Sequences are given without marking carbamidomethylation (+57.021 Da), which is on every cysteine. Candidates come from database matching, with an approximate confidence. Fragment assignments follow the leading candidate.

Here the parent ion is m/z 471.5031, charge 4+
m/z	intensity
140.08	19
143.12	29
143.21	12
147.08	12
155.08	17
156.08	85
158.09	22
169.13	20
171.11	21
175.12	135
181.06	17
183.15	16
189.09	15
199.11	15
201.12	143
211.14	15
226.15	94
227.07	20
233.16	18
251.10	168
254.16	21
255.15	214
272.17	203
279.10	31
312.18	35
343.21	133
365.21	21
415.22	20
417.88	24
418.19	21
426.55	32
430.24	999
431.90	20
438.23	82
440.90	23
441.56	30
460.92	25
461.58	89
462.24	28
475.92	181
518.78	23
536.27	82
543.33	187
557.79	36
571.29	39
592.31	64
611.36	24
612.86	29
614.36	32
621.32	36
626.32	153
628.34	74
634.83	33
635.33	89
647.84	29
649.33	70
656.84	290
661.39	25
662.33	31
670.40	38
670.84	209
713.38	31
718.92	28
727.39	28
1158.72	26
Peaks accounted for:
430.24,y4
255.15,y2-NH3
670.84,b11++
272.17,y2
543.33,y5
626.32,b10-H2O++
201.12,internal LS
175.12,y1
343.21,y3
226.15,internal KP
635.33,b10++
536.27,b8++
628.34,precursor+++
614.36,y6
662.33,b11-NH3++
727.39,b12++
158.09,y1-NH3
254.16,y2-H2O
171.11,internal PT-CO
227.07,b2
199.11,internal PT
Putative peptide: [Gln->pyro-Glu]-QDEQRFRKPTALSAPR
Assignment confidence: 99%
PTMs: cyclisation to pyroglutamate on the N-terminus | Molecular formula: C81H131N27O25 | Calculated monoisotopic mass: 1881.9809 Da | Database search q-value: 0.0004 | Taxon: Mus musculus | Precursor neutral mass: 1881.983 Da

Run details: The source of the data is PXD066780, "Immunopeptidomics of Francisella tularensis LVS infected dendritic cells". Enzyme: none (no digestion step). MS/MS acquired on Q Exactive.